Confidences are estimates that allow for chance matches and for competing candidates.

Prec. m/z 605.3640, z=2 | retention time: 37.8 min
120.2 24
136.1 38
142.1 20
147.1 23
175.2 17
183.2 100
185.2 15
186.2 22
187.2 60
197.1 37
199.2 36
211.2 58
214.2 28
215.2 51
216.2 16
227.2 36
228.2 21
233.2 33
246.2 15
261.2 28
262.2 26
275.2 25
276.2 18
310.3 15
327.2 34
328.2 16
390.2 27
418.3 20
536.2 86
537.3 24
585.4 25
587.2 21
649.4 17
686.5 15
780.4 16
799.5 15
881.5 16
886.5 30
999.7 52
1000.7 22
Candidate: PILSLTPIEAR
Estimated probability: 99%
PTMs: none; Share of listed intensity explained: 29%; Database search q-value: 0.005; Precursor neutral mass: 1208.713 Da
Peak identities:
175.2 y1
183.2 a2
211.2 b2
246.2 y2
585.4 y5
686.5 y6
799.5 y7
886.5 y8
999.7 y9
1000.7 y9 iso1

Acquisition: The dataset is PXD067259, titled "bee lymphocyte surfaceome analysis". Sample source (organism): Apis mellifera. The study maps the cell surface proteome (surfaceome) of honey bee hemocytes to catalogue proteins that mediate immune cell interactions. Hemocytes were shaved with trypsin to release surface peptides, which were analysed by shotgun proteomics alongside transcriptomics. Sample details: material: hemocytes; extract: cell-surface tryptic shaving peptides. Cleaved with trypsin. Data were collected with HCD fragmentation on Orbitrap Exploris 240. Low-resolution MS/MS; allow 0.5 m/z on fragment masses.